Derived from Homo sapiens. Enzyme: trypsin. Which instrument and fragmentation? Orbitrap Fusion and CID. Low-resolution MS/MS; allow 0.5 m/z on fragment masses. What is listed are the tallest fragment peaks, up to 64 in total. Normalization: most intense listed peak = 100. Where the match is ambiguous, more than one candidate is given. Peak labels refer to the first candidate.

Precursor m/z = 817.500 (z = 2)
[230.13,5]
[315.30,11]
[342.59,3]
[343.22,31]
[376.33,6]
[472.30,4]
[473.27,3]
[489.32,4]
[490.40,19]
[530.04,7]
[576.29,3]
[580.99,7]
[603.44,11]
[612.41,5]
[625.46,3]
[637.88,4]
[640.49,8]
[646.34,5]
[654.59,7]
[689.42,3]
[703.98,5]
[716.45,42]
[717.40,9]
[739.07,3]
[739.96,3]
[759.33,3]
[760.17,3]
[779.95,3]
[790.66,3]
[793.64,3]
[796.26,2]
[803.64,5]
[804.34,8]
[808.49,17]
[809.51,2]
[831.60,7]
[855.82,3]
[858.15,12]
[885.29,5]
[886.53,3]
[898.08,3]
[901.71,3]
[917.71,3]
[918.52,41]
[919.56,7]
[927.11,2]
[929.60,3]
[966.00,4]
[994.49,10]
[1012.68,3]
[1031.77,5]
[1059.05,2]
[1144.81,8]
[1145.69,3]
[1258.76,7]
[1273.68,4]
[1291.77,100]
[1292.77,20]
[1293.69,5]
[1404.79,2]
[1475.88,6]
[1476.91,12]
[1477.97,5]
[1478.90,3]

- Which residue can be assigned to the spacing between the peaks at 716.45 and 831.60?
  For a gap of 115.15, the match is aspartate (D), with residue mass 115.03.

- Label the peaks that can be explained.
    376.33 y1
  490.40 y2
  603.44 y3
  716.45 y4
  831.60 y5
  994.49 y6
  1291.77 y9
  343.22 b1
  640.49 b4
  803.64 b5
  918.52 b6
  1031.77 b7
  1144.81 b8
  1258.76 b9
  472.30 y2-H2O
  1273.68 y9-H2O
  315.30 a1
  612.41 a4
  808.49 precursor-H2O++
  717.40 y4 isotope
  919.56 b6 isotope
  1145.69 b8 isotope
  1292.77 y9 isotope

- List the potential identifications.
  (tmt)-LPSLYDLINK(tmt), probability 99%